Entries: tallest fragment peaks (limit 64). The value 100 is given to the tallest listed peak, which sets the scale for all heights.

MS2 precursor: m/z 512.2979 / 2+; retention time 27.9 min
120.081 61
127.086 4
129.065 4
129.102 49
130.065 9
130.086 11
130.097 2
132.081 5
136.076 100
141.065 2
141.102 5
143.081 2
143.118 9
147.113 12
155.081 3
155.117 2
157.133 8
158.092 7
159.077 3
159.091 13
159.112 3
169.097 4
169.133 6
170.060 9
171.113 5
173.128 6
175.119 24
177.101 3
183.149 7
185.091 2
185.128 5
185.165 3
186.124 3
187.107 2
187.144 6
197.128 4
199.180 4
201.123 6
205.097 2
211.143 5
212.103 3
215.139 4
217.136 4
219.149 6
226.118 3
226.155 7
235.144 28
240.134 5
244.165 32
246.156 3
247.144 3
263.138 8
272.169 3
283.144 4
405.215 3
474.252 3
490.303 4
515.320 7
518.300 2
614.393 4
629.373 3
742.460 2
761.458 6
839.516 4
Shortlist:
- VYFVTGLPK (99%)
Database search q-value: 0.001 | Observed mass: 1022.581 Da
Annotated peaks:
136.076 immonium Y
120.081 immonium F
129.102 y(1)-18
244.165 y(2)
235.144 a(2)
147.113 y(1)
130.086 y(1)-17
143.118 GL-28 internal
263.138 b(2)
226.155 y(2)-18
515.320 y(5)
183.149 LP-28 internal
173.128 VT-28 internal
201.123 VT internal
761.458 y(7)
219.149 FV-28 internal
171.113 GL internal
211.143 LP internal
614.393 y(6)
247.144 FV internal
159.077 TG internal
405.215 FVTG internal
141.065 TG-18 internal

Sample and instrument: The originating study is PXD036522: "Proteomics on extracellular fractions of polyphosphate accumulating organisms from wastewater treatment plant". The sample: organism: polyphosphate accumulating organism enrichment (Ca. Accumulibacter, Dechloromonas); material: extracellular polymeric substances of enrichment biomass; treatment: 13C-acetate labelling; medium: mineral medium with acetate and yeast extract; setting: anaerobic-aerobic sequencing batch reactor, end of aerobic phase; extract: alkaline EPS extraction (0.1 M NaOH, 80 °C). Protease used: trypsin. Instrument and fragmentation method: Q Exactive, HCD.